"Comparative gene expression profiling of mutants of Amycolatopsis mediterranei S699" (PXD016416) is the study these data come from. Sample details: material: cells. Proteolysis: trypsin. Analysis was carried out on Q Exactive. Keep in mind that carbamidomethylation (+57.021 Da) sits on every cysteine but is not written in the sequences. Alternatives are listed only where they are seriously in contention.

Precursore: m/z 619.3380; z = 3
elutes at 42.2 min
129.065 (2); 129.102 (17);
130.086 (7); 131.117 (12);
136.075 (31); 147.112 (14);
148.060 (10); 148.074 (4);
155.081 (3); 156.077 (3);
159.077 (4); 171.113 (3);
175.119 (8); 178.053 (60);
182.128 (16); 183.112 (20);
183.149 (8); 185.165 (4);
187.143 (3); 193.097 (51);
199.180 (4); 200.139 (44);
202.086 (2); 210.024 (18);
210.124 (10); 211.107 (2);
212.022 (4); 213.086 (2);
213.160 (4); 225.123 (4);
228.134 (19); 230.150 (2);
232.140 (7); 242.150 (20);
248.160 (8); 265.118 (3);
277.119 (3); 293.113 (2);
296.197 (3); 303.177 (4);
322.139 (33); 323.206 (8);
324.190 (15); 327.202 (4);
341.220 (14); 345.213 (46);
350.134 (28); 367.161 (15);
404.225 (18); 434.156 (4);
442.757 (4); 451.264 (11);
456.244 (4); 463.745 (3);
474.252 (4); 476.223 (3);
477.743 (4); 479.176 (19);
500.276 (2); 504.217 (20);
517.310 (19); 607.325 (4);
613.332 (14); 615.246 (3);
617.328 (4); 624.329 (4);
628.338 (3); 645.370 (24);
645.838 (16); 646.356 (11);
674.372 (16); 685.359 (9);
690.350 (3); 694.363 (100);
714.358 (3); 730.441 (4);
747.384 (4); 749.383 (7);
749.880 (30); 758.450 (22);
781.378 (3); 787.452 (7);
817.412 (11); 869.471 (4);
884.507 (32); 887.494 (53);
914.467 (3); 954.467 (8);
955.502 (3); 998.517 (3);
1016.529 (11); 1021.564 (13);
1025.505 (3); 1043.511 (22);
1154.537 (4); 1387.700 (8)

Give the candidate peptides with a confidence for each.
QVLQPGPDHPITVEPTK [very strong, 99%]

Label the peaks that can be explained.
147.112: y1
248.160: y2
345.213: y3
474.252: y4
674.372: y6
787.452: y7
884.507: y8
442.757: y8++
1021.564: y9
617.328: y11++
645.838: y12++
694.363: y13++
228.134: b2
341.220: b3
129.102: y1-H2O
130.086: y1-NH3
230.150: y2-H2O
327.202: y3-H2O
456.244: y4-H2O
685.359: y13-H2O++
749.383: y14-H2O++
749.880: y14-NH3++
210.124: b2-H2O
211.107: b2-NH3
323.206: b3-H2O
324.190: b3-NH3
451.264: b4-H2O
817.412: b8-H2O
954.467: b9-H2O
477.743: b9-H2O++
747.384: b14-H2O++
200.139: a2
613.332: precursor-H2O+++
155.081: internal-PG
185.165: internal-VL-CO
213.086: internal-PD
213.160: internal-VL
242.150: internal-LQ
367.161: internal-PGPD
504.217: internal-PGPDH

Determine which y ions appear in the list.
y1, y2, y3, y4, y6, y7, y8, y9, y11, y12 and y13.

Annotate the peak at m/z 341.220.
Identity of m/z 341.220: b3 - the first 3 residues (QVL), charge 1+.

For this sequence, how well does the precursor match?
The deviation from the calculated m/z of 619.3353 is +4.4 ppm.